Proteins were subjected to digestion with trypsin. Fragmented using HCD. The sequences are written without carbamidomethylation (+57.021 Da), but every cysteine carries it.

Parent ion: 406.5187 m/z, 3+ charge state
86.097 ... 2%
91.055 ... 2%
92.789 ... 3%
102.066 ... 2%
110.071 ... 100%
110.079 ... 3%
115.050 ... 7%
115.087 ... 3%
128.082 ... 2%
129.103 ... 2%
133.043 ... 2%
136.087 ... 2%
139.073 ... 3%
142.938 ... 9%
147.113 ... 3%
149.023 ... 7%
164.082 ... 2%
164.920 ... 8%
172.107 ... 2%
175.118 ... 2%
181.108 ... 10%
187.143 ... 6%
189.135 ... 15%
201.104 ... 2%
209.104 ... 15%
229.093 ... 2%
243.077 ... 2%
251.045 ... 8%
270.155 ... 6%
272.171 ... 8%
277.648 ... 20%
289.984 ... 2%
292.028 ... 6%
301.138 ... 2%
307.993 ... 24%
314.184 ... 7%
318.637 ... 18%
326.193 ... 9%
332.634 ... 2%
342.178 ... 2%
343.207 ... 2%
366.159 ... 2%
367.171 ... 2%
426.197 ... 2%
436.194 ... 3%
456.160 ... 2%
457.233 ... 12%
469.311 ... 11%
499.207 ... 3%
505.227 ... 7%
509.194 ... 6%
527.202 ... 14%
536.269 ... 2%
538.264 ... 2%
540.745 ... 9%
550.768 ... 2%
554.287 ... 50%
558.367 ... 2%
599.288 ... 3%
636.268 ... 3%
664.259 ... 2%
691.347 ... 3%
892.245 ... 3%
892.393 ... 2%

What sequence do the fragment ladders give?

The precursor at m/z 406.5187 with charge 3+ has a neutral mass of 1216.534 Da.

y series, read from the C-terminus, starting from water plus a proton (19.018):
y? 189.135: +170.117 = possibly A + V, or G + L/I
y? 326.193: +137.058 = H
y? 457.233: +131.040 = M
y? 554.287: +97.054 = P
y? 691.347: +137.060 = H
From the final y ion to the full peptide (MH+): 526.19 = a stretch that the mass alone does not identify

The b series goes from the N-terminus, and its starting value is a proton (1.007):
b2 209.104: +208.097 = possibly A + H
b4 367.171: +158.067 = possibly A + S, or G + T
b5 527.202: +160.031 = C(+57.02)
b6 664.259: +137.057 = H

Combined: [208.097][158.067]CHPMH[170.117]. These steps give only the mass of each gap.

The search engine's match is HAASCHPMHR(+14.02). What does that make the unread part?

The gap of 208.097 is HA, calculated 208.096.
The gap of 158.067 is AS, calculated 158.069.
The gap of 170.117 is R(+14.02), calculated 170.117.
The peptide's calculated mass is 1216.534 Da.

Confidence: 0.99
Annotation: immonium H 110.071, immonium C(cam) 133.043, y1-17 172.107, a2 181.108, y1 189.135, b2 209.104, y4(2+) 277.648, y2 326.193, b6(2+) 332.634, int. HPM 366.159, b4 367.171, y6(2+) 426.197, y3 457.233, a5 499.207, y8(2+) 505.227, b5-18 509.194, b5 527.202, y9(2+) 540.745, y4 554.287, a6 636.268, b6 664.259, y5 691.347